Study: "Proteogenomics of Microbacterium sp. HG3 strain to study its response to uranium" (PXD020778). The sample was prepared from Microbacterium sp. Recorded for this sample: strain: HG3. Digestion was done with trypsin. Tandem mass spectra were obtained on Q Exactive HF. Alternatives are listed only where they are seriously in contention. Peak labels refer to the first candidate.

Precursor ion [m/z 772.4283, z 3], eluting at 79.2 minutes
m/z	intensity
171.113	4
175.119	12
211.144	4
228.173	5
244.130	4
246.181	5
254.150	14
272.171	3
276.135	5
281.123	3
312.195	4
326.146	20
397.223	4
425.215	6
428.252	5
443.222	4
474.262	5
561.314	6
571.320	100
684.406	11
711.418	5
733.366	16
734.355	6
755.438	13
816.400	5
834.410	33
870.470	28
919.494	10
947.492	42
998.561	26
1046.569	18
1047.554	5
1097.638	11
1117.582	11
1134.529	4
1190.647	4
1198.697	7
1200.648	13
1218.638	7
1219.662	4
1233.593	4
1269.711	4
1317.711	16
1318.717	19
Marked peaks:
171.113	int. GL
211.144	int. IP
244.130	int. KD
246.181	y2+
326.146	int. PGGN
425.215	int. PGGNV
428.252	int. KDAI
474.262	y5+
561.314	b5+
571.320	y6+
684.406	y7+
733.366	b7+
755.438	y8+
816.400	b8-H2O+
834.410	b8+
870.470	y9+
919.494	a9+
947.492	b9+
998.561	y10+
1046.569	b10+
1097.638	y11+
1117.582	b11+
1190.647	a12+
1198.697	y12+
1200.648	b12-H2O+
1218.638	b12+
1269.711	y13+
1317.711	b13+
1318.717	b13+ iso1
Suggested sequence: RYAGLGDTIVATVKDAIPGGNVK
Reliability: secure
Calculated monoisotopic mass: 2314.2645 Da
Precursor error: -0.6 ppm
Share of listed intensity explained: 85%
Backbone bonds with an ion: 14 of 22
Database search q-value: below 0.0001
Protein: 50S ribosomal protein L14 (rplN, A0ACD4B3V3)
Residues the ladder does not order: R1-L5, G6-D7, G19-N21, V22-K23